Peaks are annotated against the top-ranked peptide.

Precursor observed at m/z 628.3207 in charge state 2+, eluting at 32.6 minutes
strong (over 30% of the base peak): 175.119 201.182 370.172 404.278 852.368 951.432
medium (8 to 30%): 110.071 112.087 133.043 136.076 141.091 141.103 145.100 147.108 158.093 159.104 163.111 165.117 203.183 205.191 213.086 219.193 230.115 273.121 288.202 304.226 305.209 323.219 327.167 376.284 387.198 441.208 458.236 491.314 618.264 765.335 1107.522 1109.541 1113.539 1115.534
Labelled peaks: 112.09 immonium R-NH3; 133.04 immonium C(cam); 158.09 y1-NH3; 175.12 y1; 213.09 PD internal; 273.12 y2-NH3; 370.17 y3-NH3; 376.28 a1; 387.20 y3; 404.28 b1; 441.21 y4-NH3; 458.24 y4; 491.31 b2; 618.26 y5; 765.34 y6; 852.37 y7
First choice: [iTRAQ8plex]-VSFC[Carbamidomethyl]APDR [very high, 99%]
Modified residues: an iTRAQ 8-plex tag on the N-terminus and carbamidomethylation on C4
Monoisotopic mass: 1254.6334 Da
Precursor mass error: -5.2 ppm
Intensity explained: 48%
Observed mass: 1254.627 Da
Order not shown by the fragments: P6-D7

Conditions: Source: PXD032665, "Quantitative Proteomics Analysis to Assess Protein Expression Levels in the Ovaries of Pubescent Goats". This sample is of Capra hircus origin. Conditions of this sample: strain: Anhui white goat; material: ovary; itraq mix: prepubertal and pubertal ovaries. Cleaved with trypsin. Run on Q Exactive HF.